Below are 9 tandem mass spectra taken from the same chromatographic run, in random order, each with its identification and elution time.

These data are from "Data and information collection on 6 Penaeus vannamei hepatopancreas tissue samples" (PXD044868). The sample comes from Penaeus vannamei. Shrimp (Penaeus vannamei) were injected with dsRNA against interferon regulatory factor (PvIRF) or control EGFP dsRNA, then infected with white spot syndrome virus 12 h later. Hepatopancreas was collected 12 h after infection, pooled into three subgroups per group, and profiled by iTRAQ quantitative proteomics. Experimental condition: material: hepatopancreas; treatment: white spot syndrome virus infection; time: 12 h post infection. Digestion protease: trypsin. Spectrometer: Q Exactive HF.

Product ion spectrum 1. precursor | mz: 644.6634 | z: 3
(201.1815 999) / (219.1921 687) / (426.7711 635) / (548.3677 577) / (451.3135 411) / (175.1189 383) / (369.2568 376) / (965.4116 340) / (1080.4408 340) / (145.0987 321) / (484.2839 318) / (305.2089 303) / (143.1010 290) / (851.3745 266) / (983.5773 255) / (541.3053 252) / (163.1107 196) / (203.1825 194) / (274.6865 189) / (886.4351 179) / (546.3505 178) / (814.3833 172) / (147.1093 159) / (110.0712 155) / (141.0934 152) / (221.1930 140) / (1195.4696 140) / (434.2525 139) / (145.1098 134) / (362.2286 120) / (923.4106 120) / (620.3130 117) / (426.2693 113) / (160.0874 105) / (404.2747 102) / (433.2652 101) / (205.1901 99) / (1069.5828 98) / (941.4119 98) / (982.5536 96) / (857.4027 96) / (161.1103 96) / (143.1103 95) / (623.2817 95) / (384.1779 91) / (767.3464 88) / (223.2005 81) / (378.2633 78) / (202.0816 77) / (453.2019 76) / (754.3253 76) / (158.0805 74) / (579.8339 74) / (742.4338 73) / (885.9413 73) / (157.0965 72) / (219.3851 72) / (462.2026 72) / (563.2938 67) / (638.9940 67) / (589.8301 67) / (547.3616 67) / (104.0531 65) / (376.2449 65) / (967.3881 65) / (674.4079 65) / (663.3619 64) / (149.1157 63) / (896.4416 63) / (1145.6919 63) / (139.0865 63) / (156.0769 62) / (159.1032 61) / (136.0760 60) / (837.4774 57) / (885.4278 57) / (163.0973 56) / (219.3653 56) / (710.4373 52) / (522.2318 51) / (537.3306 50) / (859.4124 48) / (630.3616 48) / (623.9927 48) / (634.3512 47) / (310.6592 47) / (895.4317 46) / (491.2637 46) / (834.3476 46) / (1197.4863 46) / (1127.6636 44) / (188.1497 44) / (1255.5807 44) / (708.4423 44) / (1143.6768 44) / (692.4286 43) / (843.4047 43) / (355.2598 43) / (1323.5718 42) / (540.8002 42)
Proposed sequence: [iTRAQ8plex]-K[iTRAQ8plex]N[Deamidated]DNPMTSMER
Confidence: 0.99
Ion assignments:
ion	m/z
M immonium	104.05
y(1)+	175.12
cleaved tag	305.21
b(1)++	369.26
b(2)++	426.77
b(3)++	484.28
y(4)+	522.23
b(4)++	541.31
b(5)++	589.83
y(5)+	623.28
parent-NH3+++	638.99
y(6)+	754.33
y(7)-NH3+	834.35
y(7)+	851.37
y(8)+	965.41
y(9)+	1080.44
y(10)+	1195.47
Retention time: 27.6 min

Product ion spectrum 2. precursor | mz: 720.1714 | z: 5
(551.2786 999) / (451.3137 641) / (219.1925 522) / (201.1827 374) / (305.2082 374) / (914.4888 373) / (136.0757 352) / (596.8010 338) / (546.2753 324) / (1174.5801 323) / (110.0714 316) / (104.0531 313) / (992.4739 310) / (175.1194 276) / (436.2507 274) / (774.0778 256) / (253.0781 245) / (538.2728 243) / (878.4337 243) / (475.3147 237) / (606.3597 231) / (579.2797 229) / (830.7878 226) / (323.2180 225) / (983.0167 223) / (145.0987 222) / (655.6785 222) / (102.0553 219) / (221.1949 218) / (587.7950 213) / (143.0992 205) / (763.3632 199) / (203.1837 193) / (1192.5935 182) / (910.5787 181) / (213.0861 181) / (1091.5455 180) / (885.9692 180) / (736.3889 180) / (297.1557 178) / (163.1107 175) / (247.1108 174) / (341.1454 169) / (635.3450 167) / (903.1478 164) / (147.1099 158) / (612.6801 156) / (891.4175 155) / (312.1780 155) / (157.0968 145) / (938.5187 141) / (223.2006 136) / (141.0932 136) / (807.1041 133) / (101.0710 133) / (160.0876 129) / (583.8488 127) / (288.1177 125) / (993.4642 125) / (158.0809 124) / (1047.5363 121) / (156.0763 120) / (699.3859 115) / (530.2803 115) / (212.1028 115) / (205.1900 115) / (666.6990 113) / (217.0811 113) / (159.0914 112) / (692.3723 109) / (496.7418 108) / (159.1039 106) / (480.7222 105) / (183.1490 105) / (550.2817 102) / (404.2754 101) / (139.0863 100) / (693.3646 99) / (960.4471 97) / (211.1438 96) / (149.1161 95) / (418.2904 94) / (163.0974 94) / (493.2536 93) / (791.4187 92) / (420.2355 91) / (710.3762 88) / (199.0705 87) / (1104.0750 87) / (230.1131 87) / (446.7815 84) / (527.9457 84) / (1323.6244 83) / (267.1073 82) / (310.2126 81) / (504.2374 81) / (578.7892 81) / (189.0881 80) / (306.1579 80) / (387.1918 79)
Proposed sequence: [iTRAQ8plex]-MDPN[Deamidated]QSEAVIIEHGPEFSGSPVK[iTRAQ8plex]PEHR
Confidence: 0.95
Ion assignments:
ion	m/z
Q immonium	101.07
E immonium	102.06
M immonium	104.05
H immonium	110.07
y(1)+	175.12
internal-SEA	288.12
y(2)+	312.18
internal-PN[Deamidated]Q	341.15
b(1)+	436.25
y(4)+	538.27
b(2)+	551.28
y(7)++	583.85
y(15)+++	655.68
y(10)++	699.39
y(17)+++	736.39
b(4)+	763.36
y(18)+++	774.08
y(19)+++	807.10
y(20)+++	830.79
y(13)++	885.97
b(5)+	891.42
y(14)++	914.49
b(6)-H2O+	960.45
y(15)++	983.02
y(16)++	1047.54
y(17)++	1104.08
Retention time: 39.0 min

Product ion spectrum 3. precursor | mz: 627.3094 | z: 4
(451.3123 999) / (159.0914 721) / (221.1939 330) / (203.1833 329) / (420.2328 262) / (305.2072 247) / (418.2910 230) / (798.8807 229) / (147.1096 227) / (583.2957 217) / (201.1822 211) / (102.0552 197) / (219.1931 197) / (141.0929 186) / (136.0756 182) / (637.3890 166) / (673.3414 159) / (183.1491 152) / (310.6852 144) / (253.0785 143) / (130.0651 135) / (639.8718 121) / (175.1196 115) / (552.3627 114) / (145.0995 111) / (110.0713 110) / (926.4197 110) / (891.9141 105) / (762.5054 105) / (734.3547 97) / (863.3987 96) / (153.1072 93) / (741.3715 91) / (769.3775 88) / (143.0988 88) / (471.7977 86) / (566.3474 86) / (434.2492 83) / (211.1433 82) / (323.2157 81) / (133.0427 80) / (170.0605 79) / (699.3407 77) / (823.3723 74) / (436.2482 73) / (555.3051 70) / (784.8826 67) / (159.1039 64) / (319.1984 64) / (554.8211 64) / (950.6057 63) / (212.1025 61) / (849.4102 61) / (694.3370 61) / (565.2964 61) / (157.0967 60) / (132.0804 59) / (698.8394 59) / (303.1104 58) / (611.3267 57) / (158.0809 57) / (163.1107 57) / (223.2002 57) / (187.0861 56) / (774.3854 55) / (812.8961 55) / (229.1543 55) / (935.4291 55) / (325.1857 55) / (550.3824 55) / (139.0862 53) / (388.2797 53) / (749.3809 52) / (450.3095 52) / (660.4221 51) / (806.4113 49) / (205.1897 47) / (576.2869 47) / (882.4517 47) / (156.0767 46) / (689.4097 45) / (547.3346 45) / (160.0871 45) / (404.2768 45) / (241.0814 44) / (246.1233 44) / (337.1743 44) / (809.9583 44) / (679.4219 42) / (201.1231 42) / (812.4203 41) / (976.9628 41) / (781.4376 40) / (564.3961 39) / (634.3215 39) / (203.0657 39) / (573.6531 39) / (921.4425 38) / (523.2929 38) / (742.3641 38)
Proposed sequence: [iTRAQ8plex]-DYWLGGRDEAEEGSWK[iTRAQ8plex]
Confidence: 0.90
Ion assignments:
ion	m/z
E immonium	102.06
Y immonium	136.08
W immonium	159.09
cleaved tag	305.21
y(2)-NH3++	310.69
y(2)++	319.20
b(1)+	420.23
y(1)+	451.31
a(2)+	555.31
b(2)-H2O+	565.30
b(2)+	583.30
b(8)++	634.32
y(2)+	637.39
b(9)++	698.84
b(9)++ isotope	699.34
b(10)++	734.35
a(3)+	741.37
b(3)+	769.38
y(4)+	781.44
b(11)++	798.88
y(12)++	812.90
b(12)++	863.40
b(4)+	882.45
b(13)++	891.91
b(14)-H2O++	926.42
b(14)++	935.43
Retention time: 40.6 min

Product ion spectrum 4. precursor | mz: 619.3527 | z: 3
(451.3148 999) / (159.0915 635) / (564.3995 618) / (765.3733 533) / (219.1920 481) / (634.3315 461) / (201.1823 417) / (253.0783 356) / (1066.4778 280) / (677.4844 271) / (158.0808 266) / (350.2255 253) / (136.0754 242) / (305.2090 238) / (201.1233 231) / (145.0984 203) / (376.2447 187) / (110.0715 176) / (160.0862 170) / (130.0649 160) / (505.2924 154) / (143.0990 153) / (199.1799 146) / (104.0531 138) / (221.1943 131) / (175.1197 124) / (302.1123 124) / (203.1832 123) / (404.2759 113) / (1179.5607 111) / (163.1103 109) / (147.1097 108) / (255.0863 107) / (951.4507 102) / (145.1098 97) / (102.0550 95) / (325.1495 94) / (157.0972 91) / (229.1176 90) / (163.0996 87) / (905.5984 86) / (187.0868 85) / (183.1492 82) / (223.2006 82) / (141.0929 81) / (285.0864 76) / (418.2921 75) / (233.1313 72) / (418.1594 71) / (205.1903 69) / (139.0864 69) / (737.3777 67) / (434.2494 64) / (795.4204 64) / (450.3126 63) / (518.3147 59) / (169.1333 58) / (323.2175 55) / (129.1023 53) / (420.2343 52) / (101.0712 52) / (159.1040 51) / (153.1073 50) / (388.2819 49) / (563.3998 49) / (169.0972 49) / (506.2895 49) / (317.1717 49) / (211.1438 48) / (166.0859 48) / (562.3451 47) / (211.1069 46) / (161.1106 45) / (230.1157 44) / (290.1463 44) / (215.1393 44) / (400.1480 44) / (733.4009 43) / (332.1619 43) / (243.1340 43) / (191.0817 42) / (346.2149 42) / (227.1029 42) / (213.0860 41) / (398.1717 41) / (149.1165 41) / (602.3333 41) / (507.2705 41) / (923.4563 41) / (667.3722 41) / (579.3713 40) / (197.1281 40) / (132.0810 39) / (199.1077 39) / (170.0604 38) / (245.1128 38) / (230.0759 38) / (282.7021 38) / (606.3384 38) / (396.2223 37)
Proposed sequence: [iTRAQ8plex]-AEEMWN[Deamidated]LIIK[iTRAQ8plex]
Confidence: 0.99
Ion assignments:
ion	m/z
E immonium	102.06
M immonium	104.05
W immonium	159.09
y(2)++	282.70
cleaved tag	305.21
b(1)+	376.24
y(1)+	451.31
b(2)+	505.29
y(2)+	564.40
a(3)+	606.34
b(3)+	634.33
y(8)-H2O++	667.37
y(3)+	677.48
a(4)+	737.38
b(4)+	765.37
y(5)+	905.60
a(5)+	923.46
b(5)+	951.45
b(6)+	1066.48
b(7)+	1179.56
Retention time: 50.9 min

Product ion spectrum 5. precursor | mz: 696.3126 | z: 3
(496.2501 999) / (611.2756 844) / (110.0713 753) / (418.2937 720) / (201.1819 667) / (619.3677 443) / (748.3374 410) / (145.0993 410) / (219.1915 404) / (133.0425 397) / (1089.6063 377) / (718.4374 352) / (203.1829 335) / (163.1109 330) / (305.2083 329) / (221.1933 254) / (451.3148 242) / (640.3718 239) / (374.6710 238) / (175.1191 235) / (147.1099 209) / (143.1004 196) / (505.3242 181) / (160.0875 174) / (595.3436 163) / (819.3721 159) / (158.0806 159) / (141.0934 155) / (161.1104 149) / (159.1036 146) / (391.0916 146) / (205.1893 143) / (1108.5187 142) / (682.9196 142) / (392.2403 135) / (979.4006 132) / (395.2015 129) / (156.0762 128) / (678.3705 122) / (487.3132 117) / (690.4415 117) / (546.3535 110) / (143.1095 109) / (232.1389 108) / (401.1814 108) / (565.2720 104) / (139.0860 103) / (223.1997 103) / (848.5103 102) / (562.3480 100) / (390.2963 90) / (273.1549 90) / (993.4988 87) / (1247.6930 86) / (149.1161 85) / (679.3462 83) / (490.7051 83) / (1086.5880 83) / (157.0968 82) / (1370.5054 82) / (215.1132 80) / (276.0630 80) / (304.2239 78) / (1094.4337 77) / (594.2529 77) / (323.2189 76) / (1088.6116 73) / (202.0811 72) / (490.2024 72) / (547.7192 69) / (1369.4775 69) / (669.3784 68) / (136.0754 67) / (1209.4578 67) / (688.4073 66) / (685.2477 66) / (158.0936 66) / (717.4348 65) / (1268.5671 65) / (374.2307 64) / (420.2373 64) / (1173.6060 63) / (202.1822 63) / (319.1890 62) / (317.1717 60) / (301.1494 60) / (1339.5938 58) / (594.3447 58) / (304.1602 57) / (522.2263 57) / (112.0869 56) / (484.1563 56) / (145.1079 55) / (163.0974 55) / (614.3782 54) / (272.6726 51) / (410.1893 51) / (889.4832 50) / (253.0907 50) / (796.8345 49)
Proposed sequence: [iTRAQ8plex]-ISGGVC[Carbamidomethyl]DDC[Carbamidomethyl]AHN[Deamidated]TYGR
Confidence: 0.99
Ion assignments:
ion	m/z
H immonium	110.07
R-NH3 immonium	112.09
C(cam) immonium	133.04
Y immonium	136.08
internal-GV	157.10
y(1)-NH3+	158.09
y(1)+	175.12
internal-SGG	202.08
y(2)-NH3+	215.11
y(2)+	232.14
internal-HN[Deamidated]	253.09
internal-C[Carbamidomethyl]D	276.06
internal-SGGV	301.15
y(6)++	374.67
a(1)+	390.30
internal-C[Carbamidomethyl]DD	391.09
y(3)+	395.20
y(7)-H2O++	401.18
y(7)++	410.19
b(1)+	418.29
internal-DC[Carbamidomethyl]AH	484.16
b(2)-H2O+	487.31
y(8)++	490.20
y(8)++ isotope	490.71
y(4)+	496.25
b(2)+	505.32
y(9)++	547.72
b(3)+	562.35
y(5)-NH3+	594.25
y(5)+	611.28
b(4)+	619.37
y(11)++	685.25
a(5)+	690.44
b(5)+	718.44
y(6)+	748.34
y(7)+	819.37
y(8)+	979.40
b(7)+	993.50
y(9)+	1094.43
b(8)+	1108.52
y(10)+	1209.46
b(9)+	1268.57
b(10)+	1339.59
y(11)+	1369.48
Retention time: 25.6 min

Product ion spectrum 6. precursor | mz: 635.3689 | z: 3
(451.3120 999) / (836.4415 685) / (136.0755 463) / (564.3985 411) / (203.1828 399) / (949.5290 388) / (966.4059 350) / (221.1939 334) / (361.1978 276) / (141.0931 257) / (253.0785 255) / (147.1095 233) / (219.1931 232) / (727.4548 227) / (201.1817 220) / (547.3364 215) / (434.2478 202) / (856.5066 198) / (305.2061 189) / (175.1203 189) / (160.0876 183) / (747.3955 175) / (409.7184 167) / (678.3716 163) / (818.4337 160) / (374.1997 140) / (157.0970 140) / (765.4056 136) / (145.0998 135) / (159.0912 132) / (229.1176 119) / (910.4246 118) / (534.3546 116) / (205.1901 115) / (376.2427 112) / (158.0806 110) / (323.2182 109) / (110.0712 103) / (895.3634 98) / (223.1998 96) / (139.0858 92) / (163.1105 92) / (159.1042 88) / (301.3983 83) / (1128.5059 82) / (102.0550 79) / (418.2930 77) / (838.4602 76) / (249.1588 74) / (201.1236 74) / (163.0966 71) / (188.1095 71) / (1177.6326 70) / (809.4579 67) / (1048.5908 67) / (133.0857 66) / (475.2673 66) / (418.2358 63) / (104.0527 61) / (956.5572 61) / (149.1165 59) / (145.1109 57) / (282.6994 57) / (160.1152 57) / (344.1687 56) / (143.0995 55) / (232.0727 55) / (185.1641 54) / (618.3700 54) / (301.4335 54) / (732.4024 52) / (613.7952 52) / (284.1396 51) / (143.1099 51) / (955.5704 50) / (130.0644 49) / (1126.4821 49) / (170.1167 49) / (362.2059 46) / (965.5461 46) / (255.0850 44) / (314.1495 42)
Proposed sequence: [iTRAQ8plex]-EIMSAIVEYIK[iTRAQ8plex]
Confidence: 0.99
Ion assignments:
ion	m/z
E immonium	102.06
M immonium	104.05
Y immonium	136.08
y(2)++	282.70
b(1)+	434.25
y(1)+	451.31
b(2)+	547.34
y(2)+	564.40
b(3)+	678.37
y(3)+	727.45
b(4)-H2O+	747.40
b(4)+	765.41
b(5)-H2O+	818.43
b(5)+	836.44
y(4)+	856.51
b(6)+	949.53
y(5)+	955.57
b(7)+	1048.59
b(8)+	1177.63
Retention time: 55.7 min

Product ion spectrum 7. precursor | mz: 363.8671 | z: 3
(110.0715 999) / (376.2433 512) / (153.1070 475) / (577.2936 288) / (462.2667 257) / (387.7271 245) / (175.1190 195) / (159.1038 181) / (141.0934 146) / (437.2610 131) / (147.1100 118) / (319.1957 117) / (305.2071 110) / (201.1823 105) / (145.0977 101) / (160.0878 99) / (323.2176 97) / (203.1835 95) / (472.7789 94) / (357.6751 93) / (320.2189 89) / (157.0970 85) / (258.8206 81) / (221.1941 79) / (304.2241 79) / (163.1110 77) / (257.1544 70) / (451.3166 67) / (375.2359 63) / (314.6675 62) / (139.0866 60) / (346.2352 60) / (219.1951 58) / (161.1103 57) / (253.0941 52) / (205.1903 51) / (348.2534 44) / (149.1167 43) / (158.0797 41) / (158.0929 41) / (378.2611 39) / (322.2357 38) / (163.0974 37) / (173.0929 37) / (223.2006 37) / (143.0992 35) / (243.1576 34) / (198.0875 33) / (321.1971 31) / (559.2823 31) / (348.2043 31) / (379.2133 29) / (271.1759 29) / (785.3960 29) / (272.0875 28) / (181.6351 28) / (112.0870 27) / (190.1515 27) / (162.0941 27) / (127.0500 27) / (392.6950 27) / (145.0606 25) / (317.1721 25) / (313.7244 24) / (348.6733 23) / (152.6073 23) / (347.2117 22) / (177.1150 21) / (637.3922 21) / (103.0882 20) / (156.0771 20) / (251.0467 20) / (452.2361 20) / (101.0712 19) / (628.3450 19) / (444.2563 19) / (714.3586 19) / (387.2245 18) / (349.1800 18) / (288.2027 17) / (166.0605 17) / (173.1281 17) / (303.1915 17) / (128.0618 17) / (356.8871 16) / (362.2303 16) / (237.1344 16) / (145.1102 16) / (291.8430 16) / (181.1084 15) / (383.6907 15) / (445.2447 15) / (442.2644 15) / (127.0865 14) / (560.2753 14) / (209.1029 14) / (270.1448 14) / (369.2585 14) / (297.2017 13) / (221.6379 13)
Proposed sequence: [iTRAQ8plex]-AHDSSIR
Confidence: 0.99
Ion assignments:
ion	m/z
H immonium	110.07
R-NH3 immonium	112.09
y(1)-NH3+	158.09
y(1)+	175.12
internal-HD	253.09
b(2)++	257.15
y(2)-NH3+	271.18
y(2)+	288.20
b(3)++	314.67
a(1)+	348.25
y(6)-H2O++	348.67
b(4)-H2O++	349.18
y(6)++	357.68
y(3)+	375.24
b(1)+	376.24
b(5)-H2O++	392.70
y(4)-H2O+	444.26
y(4)-NH3+	445.24
y(4)+	462.27
y(5)-H2O+	559.28
y(5)-NH3+	560.28
y(5)+	577.29
b(3)+	628.35
y(6)+	714.36
Retention time: 12.9 min

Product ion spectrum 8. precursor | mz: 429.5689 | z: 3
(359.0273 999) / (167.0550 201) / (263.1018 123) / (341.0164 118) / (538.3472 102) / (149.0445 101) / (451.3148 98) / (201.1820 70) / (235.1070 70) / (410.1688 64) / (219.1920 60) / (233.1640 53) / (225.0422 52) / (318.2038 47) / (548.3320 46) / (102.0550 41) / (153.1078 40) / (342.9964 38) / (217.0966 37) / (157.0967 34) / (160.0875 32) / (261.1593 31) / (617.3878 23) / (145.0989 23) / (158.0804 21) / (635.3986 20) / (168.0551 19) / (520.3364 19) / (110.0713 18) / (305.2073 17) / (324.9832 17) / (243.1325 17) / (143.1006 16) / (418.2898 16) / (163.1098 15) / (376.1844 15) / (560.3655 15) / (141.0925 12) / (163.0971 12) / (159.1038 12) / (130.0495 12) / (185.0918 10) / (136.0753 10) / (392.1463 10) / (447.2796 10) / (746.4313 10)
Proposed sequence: FDFLEPSK[iTRAQ8plex]
Confidence: 0.98
Ion assignments:
ion	m/z
E immonium	102.06
a(2)+	235.11
b(2)+	263.10
y(3)++	318.20
internal-DFL	376.18
b(3)+	410.17
y(1)+	451.31
y(2)-H2O+	520.34
y(2)+	538.35
y(3)-H2O+	617.39
y(3)+	635.40
y(4)-H2O+	746.43
Retention time: 42.9 min

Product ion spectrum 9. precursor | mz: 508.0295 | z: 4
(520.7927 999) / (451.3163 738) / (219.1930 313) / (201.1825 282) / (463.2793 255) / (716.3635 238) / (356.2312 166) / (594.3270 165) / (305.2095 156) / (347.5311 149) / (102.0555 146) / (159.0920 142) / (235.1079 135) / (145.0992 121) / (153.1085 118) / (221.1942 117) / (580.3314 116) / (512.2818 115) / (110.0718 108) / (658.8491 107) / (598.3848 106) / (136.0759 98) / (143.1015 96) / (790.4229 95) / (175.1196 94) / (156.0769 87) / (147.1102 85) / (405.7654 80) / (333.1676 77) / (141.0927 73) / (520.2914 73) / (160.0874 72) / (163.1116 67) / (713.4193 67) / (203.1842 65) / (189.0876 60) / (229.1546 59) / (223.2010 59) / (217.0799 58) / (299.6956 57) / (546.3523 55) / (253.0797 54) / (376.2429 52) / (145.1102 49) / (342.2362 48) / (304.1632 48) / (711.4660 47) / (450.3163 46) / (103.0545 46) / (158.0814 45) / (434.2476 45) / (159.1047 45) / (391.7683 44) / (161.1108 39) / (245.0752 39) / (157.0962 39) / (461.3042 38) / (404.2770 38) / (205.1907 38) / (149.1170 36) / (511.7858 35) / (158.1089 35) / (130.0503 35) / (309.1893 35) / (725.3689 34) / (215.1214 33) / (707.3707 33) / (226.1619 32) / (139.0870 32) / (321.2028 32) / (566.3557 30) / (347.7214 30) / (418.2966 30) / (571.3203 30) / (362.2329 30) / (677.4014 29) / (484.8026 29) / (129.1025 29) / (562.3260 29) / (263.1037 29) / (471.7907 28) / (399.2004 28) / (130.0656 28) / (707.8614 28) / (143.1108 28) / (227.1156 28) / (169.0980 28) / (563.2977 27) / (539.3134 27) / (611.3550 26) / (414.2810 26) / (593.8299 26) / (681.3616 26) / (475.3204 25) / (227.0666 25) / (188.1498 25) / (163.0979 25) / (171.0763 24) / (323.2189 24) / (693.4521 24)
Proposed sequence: [iTRAQ8plex]-RLHVDDFEDFK[iTRAQ8plex]
Confidence: 0.99
Ion assignments:
ion	m/z
E immonium	102.06
H immonium	110.07
internal-ED-CO	217.08
y(1)++	226.16
internal-ED-H2O	227.07
internal-DF-CO	235.11
internal-ED	245.08
internal-DF	263.10
y(2)++	299.70
b(5)+++	309.19
b(6)+++	347.53
b(3)-NH3++	347.72
b(3)++	356.23
b(4)++	405.77
y(1)+	451.32
b(5)++	463.28
b(6)-H2O++	511.79
b(6)-NH3++	512.28
b(6)++	520.79
b(7)++	594.33
y(2)+	598.38
b(8)++	658.85
b(3)-H2O+	693.45
b(3)+	711.47
y(3)+	713.42
b(9)++	716.36
Retention time: 37.1 min